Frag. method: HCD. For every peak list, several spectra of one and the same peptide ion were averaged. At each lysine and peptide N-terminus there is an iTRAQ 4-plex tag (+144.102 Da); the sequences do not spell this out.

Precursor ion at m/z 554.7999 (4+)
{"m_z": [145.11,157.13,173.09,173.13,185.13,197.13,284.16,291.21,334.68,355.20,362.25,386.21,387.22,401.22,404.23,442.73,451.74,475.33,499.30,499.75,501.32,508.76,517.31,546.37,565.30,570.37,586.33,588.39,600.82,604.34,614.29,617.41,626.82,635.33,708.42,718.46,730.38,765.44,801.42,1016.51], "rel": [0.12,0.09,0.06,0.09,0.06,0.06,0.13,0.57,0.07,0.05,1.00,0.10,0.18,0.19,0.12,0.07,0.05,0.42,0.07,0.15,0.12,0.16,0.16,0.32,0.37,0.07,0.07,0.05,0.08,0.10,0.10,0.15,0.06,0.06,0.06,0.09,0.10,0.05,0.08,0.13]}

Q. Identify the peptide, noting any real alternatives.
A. SATISGS[Phospho]ATNLASLTAALAK
Confidence: probable, 85%
Alternative assignments: SATIS[Phospho]GSATNLASLTAALAK, unlikely, 10%

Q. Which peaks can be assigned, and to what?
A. 362.25 y(2); 291.21 y(1); 475.33 y(3); 546.37 y(4); 517.31 b(4); 617.41 y(5); 1016.51 b(10)-H3PO4; 145.11 intact tag; 404.23 b(3); 386.21 b(3)-H2O; 730.38 b(7)-H3PO4; 604.34 b(5); 718.46 y(6); 157.13 internal LA-CO; 801.42 b(8)-H3PO4; 586.33 b(5)-H2O; 499.30 b(4)-H2O; 185.13 internal LA; 173.09 internal AT

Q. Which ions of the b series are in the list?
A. b3, b4 and b5.